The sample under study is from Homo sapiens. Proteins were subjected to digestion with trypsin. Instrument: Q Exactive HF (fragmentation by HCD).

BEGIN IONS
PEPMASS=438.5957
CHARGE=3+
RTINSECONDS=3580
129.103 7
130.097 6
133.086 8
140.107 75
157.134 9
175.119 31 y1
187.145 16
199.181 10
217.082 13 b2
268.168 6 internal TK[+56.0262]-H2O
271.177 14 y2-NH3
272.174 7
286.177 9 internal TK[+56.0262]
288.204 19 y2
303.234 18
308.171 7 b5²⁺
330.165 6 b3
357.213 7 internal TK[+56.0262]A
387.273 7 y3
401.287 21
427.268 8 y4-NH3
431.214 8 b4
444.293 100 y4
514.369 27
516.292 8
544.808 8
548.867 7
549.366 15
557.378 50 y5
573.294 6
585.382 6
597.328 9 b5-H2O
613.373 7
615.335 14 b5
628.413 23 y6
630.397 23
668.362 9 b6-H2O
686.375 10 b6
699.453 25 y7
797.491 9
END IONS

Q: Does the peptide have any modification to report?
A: Yes. What should be reported: propionylation on K5.

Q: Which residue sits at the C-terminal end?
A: R = arginine.

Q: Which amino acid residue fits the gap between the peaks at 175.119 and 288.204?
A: gap=113.085; residue=leucine or isoleucine (L/I); residue mass=113.084

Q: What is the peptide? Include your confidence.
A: {"TDITK[+56.0262]AALGVLR": "90%"}